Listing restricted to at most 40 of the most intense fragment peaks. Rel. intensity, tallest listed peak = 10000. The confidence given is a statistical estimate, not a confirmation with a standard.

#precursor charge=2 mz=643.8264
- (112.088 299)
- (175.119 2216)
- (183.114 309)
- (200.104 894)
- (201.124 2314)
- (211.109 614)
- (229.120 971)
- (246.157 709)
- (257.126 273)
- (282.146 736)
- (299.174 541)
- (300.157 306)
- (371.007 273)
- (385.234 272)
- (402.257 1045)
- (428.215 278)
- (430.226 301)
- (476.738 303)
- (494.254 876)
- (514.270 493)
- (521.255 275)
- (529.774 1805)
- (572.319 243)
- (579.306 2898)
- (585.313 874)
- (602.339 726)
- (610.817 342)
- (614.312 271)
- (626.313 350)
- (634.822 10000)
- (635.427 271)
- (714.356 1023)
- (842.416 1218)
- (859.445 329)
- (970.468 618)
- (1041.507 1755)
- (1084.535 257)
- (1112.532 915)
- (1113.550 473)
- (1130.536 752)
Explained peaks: imm R-NH3 at 112.088, y1 at 175.119, internal-AQ at 200.104, a2 at 201.124, b2-H2O at 211.109, b2 at 229.120, y2 at 246.157, internal-QQ at 257.126, b3-H2O at 282.146, internal-VAQ at 299.174, b3 at 300.157, y3-NH3 at 385.234, y3 at 402.257, b4 at 428.215, y7++ at 430.226, y8++ at 494.254, y4-NH3 at 514.270, b9++ at 521.255, y9++ at 529.774, y10++ at 579.306, y5-NH3 at 585.313, y5 at 602.339, parent-H2O++ at 634.822, y6-NH3 at 714.356, y7-NH3 at 842.416, y7 at 859.445, y8-NH3 at 970.468, b9 at 1041.507, b10 at 1112.532
Suggested sequence: Q[+0.9840]VAQQEAERAR [secure]
Modifications: deamidation on Q1; Molecular formula: C51H87N19O20; Mass error: +0.6 ppm; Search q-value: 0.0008; Order not shown by the fragments: Q5-E6, A7-E8

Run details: The origin of the sample is Mus musculus. Conditions of this sample: material: primary hepatocytes; genotype: liver-specific Cluh knockout. Protease used: trypsin. The mass spectrometer used was Q Exactive, with HCD as the fragmentation method.